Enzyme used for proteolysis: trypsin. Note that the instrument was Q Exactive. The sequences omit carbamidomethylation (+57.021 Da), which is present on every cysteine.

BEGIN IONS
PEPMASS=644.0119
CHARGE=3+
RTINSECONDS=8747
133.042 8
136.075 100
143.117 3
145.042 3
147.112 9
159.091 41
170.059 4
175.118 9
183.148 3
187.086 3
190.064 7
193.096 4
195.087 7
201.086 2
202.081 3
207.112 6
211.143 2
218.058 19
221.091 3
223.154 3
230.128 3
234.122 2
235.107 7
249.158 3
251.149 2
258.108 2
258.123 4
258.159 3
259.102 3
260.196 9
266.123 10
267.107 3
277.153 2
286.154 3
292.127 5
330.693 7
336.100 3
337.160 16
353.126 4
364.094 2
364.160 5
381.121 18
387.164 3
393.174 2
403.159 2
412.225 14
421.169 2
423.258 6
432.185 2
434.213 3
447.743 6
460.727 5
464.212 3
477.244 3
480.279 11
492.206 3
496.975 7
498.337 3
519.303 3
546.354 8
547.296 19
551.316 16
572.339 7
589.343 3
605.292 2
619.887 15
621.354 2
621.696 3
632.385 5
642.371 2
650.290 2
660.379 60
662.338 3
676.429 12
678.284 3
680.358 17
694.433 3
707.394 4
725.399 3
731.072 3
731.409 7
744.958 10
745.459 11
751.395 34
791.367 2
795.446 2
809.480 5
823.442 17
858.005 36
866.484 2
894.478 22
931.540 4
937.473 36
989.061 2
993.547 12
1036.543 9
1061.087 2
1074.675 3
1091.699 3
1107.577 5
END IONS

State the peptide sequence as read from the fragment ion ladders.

A neutral mass of 1929.014 Da follows from the precursor at m/z 644.0119 with charge 3+.

y ions read from the C-terminal end; the starting point is water plus a proton (19.018):
y1 147.112: +128.094 = K
y2 260.196: +113.084 = L/I
y3 423.258: +163.062 = Y
y4 480.279: +57.021 = G
y5 551.316: +71.037 = A
y6 680.358: +129.042 = E
y7 751.395: +71.037 = A
y8 937.473: +186.078 = W
y9 1036.543: +99.070 = V
y10 1107.577: +71.034 = A
From the final y ion to the full peptide (MH+): 822.44 = unidentified residues

Start at 1.007 (a proton) and follow the b series from the N-terminus:
b2 195.087: +194.080 = possibly G + H (order not shown)
b3 266.123: +71.036 = A
b4 337.160: +71.037 = A
b5 434.213: +97.053 = P
b6 547.296: +113.083 = L/I
b7 660.379: +113.083 = L/I
b8 823.442: +163.063 = Y
b9 894.478: +71.036 = A
b10 993.547: +99.069 = V

These steps get as far as (194.080 Da)AAPLLYAVWAEAGYLK, leaving the gaps open. I and L are not distinguished.

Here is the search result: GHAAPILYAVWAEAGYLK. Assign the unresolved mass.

GH weighs 194.080, for the gap of 194.080.
The whole peptide comes to 1929.015 Da, against 1929.014 measured.

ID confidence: 99%
Identified fragments:
- imm Y, 136.075
- y1, 147.112
- imm W, 159.091
- int. PI-CO, 183.148
- int. GY-CO, 193.096
- b2, 195.087
- int. AE, 201.086
- int. YA-CO, 207.112
- int. PI, 211.143
- int. GY, 221.091
- int. WA-CO, 230.128
- int. YA, 235.107
- int. LY-CO, 249.158
- int. EAG, 258.108
- int. WA, 258.123
- int. VW-CO, 258.159
- y2, 260.196
- b3, 266.123
- int. LY, 277.153
- int. VW, 286.154
- int. AGY, 292.127
- b7²⁺, 330.693
- b4, 337.160
- int. WAE, 387.164
- b8²⁺, 412.225
- int. EAGY, 421.169
- y3, 423.258
- b5, 434.213
- b9²⁺, 447.743
- y8-NH3²⁺, 460.727
- y4, 480.279
- a6, 519.303
- b6, 547.296
- y5, 551.316
- a7, 632.385
- b7-H2O, 642.371
- b7, 660.379
- y6, 680.358
- y7, 751.395
- a8, 795.446
- b8, 823.442
- a9, 866.484
- b9, 894.478
- y8, 937.473
- b10, 993.547
- y9, 1036.543
- y10, 1107.577